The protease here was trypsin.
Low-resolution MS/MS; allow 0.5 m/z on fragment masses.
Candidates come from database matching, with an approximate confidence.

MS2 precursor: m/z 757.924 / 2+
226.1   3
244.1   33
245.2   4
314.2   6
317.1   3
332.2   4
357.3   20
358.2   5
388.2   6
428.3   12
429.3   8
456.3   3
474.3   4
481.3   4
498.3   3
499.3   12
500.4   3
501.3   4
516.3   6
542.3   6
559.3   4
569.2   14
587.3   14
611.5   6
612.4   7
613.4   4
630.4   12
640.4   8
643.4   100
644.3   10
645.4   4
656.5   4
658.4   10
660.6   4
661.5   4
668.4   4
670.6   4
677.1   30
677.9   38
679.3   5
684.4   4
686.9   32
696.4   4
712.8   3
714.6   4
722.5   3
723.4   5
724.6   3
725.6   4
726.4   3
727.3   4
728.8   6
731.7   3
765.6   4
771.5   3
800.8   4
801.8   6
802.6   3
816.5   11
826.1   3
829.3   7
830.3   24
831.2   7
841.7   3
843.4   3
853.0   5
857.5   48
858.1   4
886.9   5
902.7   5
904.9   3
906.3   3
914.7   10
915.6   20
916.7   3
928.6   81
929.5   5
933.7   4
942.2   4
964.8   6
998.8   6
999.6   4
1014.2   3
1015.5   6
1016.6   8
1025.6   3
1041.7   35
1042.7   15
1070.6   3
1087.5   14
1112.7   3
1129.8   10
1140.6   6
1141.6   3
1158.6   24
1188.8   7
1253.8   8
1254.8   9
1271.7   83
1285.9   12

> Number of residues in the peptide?
Residue count: 15.

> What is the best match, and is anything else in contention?
AASPFIALNMAAIPK
Assignment confidence: 99%

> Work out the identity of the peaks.
m/z 226.1: y2-H2O
m/z 244.1: y2
m/z 357.3: y3
m/z 358.2: y3 M+1
m/z 428.3: y4
m/z 456.3: b5-H2O
m/z 474.3: b5
m/z 481.3: y5-H2O
m/z 499.3: y5
m/z 500.4: y5 M+1
m/z 559.3: a6
m/z 569.2: b6-H2O
m/z 587.3: b6
m/z 612.4: y6-H2O
m/z 630.4: y6
m/z 640.4: b7-H2O
m/z 643.4: y12(2+)
m/z 658.4: b7
m/z 677.9: y13-H2O(2+)
m/z 686.9: y13(2+)
m/z 771.5: b8
m/z 857.5: y8
m/z 928.6: y9
m/z 929.5: y9 M+1
m/z 1016.6: b10
m/z 1041.7: y10
m/z 1042.7: y10 M+1
m/z 1070.6: b11-NH3
m/z 1087.5: b11
m/z 1140.6: b12-H2O
m/z 1158.6: b12
m/z 1254.8: b13-NH3
m/z 1271.7: b13
m/z 1285.9: y12

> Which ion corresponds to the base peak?
The signal at m/z 643.4 corresponds to y12(2+), namely the last 12 residues (PFIALNMAAIPK), charge 2+.